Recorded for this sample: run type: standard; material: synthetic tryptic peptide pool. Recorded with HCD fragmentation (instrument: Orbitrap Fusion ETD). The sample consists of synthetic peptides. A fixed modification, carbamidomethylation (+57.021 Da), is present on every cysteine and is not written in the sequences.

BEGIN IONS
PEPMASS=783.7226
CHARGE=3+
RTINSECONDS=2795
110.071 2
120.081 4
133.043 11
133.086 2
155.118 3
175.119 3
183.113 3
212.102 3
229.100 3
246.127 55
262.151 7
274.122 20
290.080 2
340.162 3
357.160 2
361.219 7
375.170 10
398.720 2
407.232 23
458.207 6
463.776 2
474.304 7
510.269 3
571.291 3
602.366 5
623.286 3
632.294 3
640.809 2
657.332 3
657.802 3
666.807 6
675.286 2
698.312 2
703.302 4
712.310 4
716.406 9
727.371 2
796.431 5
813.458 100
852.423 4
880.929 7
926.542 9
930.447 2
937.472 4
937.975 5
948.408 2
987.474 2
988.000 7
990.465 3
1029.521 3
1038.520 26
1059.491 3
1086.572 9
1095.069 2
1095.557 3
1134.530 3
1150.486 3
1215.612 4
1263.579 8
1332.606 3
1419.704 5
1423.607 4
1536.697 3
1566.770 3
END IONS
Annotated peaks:
m/z 175.119: y1+
m/z 262.151: y2+
m/z 361.219: y3+
m/z 474.304: y4+
m/z 602.366: y5+
m/z 716.406: y6+
m/z 813.458: y7+
m/z 407.232: y7++
m/z 926.542: y8+
m/z 463.776: y8++
m/z 1086.572: y9+
m/z 1215.612: y10+
m/z 1419.704: y12+
m/z 1566.770: y13+
m/z 852.423: y14++
m/z 880.929: y15++
m/z 937.472: y16++
m/z 988.000: y17++
m/z 1038.520: y18++
m/z 1095.069: y19++
m/z 274.122: b2+
m/z 375.170: b3+
m/z 930.447: b8+
m/z 987.474: b9+
m/z 1134.530: b10+
m/z 1263.579: b11+
m/z 632.294: b11++
m/z 1423.607: b12+
m/z 712.310: b12++
m/z 1536.697: b13+
m/z 796.431: y7-NH3+
m/z 398.720: y7-NH3++
m/z 1029.521: y18-H2O++
m/z 357.160: b3-H2O+
m/z 458.207: b4-H2O+
m/z 571.291: b5-H2O+
m/z 623.286: b11-H2O++
m/z 703.302: b12-H2O++
m/z 133.043: a1+
m/z 246.127: a2+
m/z 212.102: int(PN)
m/z 290.080: int(EC)
m/z 340.162: int(PNQ)
m/z 110.071: H immonium
m/z 120.081: F immonium
m/z 937.975: y16++ isotope
m/z 1095.557: y19++ isotope
Putative peptide: CLTTIGHFGFECLPNQLVSR (99%)
Precursor error: +2.3 ppm; Order not fixed by the main ion series: none